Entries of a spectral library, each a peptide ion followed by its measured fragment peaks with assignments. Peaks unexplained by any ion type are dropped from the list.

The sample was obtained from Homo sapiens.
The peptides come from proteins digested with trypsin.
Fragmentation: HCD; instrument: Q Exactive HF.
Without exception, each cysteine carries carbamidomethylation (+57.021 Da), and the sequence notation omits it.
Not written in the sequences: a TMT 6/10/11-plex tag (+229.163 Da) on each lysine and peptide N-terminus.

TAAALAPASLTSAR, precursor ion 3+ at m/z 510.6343
141.102	0.22 AP-CO internal;
158.092	0.07 y1-NH3;
159.076	0.02 AS internal;
169.097	0.17 AP internal;
173.129	0.03 SL-CO internal;
175.119	0.14 y1;
201.123	0.02 SL internal;
229.130	0.04 y2-NH3;
230.170	0.13 whole tag;
238.119	0.06 PAS-H2O internal;
246.156	0.02 y2;
256.129	0.11 PAS internal;
284.160	0.02 SLT-H2O internal;
302.171	0.02 SLT internal;
303.223	0.02 a1;
316.161	0.04 y3-NH3;
331.217	0.07 b1;
333.188	0.04 y3;
369.213	0.02 PASL internal;
374.260	0.03 a2;
401.725	0.02 y8^2+;
402.255	0.15 b2;
417.210	0.04 y4-NH3;
434.236	0.11 y4;
445.297	0.05 a3;
473.292	0.51 b3;
516.334	0.10 a4;
544.329	1.00 b4;
547.320	0.08 y5;
616.341	0.02 y6-H2O;
629.418	0.07 a5;
634.352	0.31 y6;
657.413	0.42 b5;
687.378	0.04 y7-H2O;
700.455	0.02 a6;
705.389	0.25 y7;
728.450	0.14 b6;
784.432	0.04 y8-H2O;
785.417	0.02 y8-NH3;
802.442	0.34 y8;
873.481	0.03 y9
Est. probability: 0.99

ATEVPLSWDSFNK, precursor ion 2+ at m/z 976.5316
120.081	0.03 immonium F;
183.149	0.06 PL-CO internal;
201.124	0.02 LS internal;
211.144	0.05 PL internal;
230.170	0.94 whole tag;
231.098	0.02 TE internal;
273.212	0.14 a1;
274.119	0.03 SW internal;
280.165	0.02 PLS-H2O internal;
298.176	0.06 PLS internal;
301.207	0.22 b1;
374.260	0.07 a2;
376.276	0.17 y1;
384.245	0.04 b2-H2O;
389.145	0.02 SWD internal;
402.255	0.19 b2;
473.292	0.03 y2-NH3;
490.319	0.12 y2;
503.303	0.28 a3;
513.287	0.07 b3-H2O;
531.298	1.00 b3;
599.283	0.03 PLSWD internal;
602.371	0.16 a4;
630.366	0.28 b4;
637.387	0.07 y3;
724.419	0.23 y4;
727.420	0.04 b5;
839.447	0.08 y5;
840.503	0.04 b6;
927.536	0.02 b7;
1025.526	0.04 y6;
1112.556	0.06 y7;
1228.641	0.02 b9;
1322.693	0.09 y9;
1323.699	0.12 y9 iso1
Est. probability: 0.99